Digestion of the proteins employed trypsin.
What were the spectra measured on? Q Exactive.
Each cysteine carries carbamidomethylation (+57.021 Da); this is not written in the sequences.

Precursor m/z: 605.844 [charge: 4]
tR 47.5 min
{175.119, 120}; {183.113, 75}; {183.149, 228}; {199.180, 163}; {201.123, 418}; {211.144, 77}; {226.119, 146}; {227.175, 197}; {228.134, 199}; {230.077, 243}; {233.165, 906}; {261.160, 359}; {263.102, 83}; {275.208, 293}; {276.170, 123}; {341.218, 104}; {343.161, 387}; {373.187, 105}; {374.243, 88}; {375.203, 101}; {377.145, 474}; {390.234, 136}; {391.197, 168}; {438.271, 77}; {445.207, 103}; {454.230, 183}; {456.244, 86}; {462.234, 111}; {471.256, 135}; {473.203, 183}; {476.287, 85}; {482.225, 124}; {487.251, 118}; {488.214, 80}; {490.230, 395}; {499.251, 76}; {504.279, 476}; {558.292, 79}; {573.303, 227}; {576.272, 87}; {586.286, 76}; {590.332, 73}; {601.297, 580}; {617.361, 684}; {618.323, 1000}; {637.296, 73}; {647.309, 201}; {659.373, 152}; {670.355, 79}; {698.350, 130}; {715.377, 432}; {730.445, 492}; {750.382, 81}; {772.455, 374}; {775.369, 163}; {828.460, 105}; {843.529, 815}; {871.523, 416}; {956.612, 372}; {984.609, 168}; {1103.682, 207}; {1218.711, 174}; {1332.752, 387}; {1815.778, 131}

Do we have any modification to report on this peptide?
None to report.

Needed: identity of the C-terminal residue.
Lysine (K).

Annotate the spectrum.
m/z 275.208: y(2)
m/z 390.234: y(3)
m/z 617.361: y(5)
m/z 730.445: y(6)
m/z 843.529: y(7)
m/z 956.612: y(8)
m/z 1103.682: y(9)
m/z 1218.711: y(10)
m/z 1332.752: y(11)
m/z 276.170: b(2)
m/z 391.197: b(3)
m/z 504.279: b(4)
m/z 618.323: b(5)
m/z 715.377: b(6)
m/z 828.460: b(7)
m/z 373.187: b(3)-H2O
m/z 487.251: b(4)-NH3
m/z 601.297: b(5)-NH3
m/z 698.350: b(6)-NH3
m/z 476.287: a(4)
m/z 590.332: a(5)
m/z 183.149: PL-CO internal
m/z 199.180: IL-CO internal
m/z 211.144: PL internal
m/z 227.175: IL internal
m/z 228.134: IN internal
m/z 230.077: ND internal
m/z 233.165: LF-CO internal
m/z 261.160: LF internal
m/z 263.102: DF internal
m/z 341.218: ILN internal
m/z 343.161: DIN internal
m/z 374.243: LFI internal
m/z 375.203: FIN internal
m/z 377.145: NDF internal
m/z 438.271: INPL internal
m/z 456.244: ILND internal
m/z 471.256: KDIN internal
m/z 490.230: FIND internal

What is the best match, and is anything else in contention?
* FKDINPLFINDFILILNDKK: 99%

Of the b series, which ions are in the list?
b2, b3, b4, b5, b6 and b7.

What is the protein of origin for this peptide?
Rhoptry-associated protein 2 (PF3D7_0501600, Q8I484), residues 122 to 141.

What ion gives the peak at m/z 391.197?
mz=391.197; ion=b(3); description=the first 3 residues (FKD), charge 1+